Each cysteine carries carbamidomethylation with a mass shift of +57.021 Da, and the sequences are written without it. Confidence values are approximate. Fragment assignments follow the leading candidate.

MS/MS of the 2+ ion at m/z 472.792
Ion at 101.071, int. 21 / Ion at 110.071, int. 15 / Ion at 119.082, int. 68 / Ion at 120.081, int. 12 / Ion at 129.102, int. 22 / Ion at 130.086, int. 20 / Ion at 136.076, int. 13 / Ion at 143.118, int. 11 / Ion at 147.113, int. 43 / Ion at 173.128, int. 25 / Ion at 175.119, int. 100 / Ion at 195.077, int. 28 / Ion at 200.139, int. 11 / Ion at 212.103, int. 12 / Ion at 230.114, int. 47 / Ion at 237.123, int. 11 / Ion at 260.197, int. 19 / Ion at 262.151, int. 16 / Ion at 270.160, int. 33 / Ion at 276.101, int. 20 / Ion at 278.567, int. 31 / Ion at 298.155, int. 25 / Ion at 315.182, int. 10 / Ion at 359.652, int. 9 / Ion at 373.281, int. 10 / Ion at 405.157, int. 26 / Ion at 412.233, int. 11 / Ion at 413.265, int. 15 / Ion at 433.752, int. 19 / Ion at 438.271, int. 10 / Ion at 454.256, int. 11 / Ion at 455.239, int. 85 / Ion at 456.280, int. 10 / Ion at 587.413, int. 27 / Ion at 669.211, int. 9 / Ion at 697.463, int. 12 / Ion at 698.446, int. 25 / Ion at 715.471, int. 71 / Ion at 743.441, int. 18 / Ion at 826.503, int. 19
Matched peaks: 147.113 y1 | 260.197 y2 | 373.281 y3 | 587.413 y5 | 715.471 y6 | 230.114 b2 | 129.102 y1-H2O | 130.086 y1-NH3 | 697.463 y6-H2O | 698.446 y6-NH3 | 826.503 y7-NH3 | 413.265 y7-H2O(2+) | 212.103 b2-H2O | 456.280 internal QITL | 101.071 immonium Q
Call: TQQITLIK (99%)
Modifications: none
Chemical formula: C42H77N11O13
Share of listed intensity explained: 37%
Bonds covered: 5 of 7
Residues whose order the peaks leave open: T1-Q2, I4-T5

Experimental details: Proteolysis was carried out with trypsin. The peptide ions were fragmented by HCD; the mass spectrometer was Orbitrap Exploris 480.